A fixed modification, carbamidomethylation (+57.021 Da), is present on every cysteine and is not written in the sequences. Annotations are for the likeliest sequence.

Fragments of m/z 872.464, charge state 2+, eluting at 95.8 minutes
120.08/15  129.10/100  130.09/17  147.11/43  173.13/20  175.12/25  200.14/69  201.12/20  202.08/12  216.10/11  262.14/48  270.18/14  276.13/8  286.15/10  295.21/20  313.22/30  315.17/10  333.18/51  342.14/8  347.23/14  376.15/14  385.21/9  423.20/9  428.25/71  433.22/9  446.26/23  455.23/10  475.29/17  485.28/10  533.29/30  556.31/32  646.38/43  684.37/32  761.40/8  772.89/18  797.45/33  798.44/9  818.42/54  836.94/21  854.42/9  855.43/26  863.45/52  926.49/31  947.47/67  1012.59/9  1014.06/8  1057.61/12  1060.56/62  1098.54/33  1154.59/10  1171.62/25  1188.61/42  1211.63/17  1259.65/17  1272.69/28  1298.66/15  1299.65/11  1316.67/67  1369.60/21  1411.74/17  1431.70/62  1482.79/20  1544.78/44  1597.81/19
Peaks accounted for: y1 +K 147.11, y2 +D 262.14, y3 +A 333.18, y4 +L 446.26, y5 +S 533.29, y6 +L 646.38, y7 +D 761.40, y8 +G 818.42, y9 +E 947.47, y10 +L 1060.56, y11 +Q 1188.61, y12 +A 1259.65, y13 +G 1316.67, y14 +D 1431.70, y15 +L 1544.78, y15²⁺ 772.89, y16²⁺ +K 836.94, b2 +AK 200.14, b3 +L 313.22, b4 +D 428.25, b6 +GA 556.31, b7 +Q 684.37, b8 +L 797.45, b9 +E 926.49, b11 +GD 1098.54, b12 +L 1211.63, b13 +S 1298.66, b14 +L 1411.74, b15 +A 1482.79, b16 +D 1597.81, y1-H2O 129.10, y1-NH3 130.09, y3-H2O 315.17, y13-NH3 1299.65, b3-H2O 295.21, parent-H2O²⁺ 863.45, LS-CO internal 173.13, LS internal 201.12
Peptide call: AKLDGAQLEGDLSLADK
Match probability: 99%
Modifications: none; Chemical formula: C74H126N20O28; Calculated mass: 1742.9050 Da; Backbone bonds with an ion: 16 of 16; Observed mass: 1742.913 Da; Order taken from the database: none

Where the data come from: Sample species: Homo sapiens. Recorded for this sample: material: glioblastoma cell line cells. Precursor fragmentation: HCD.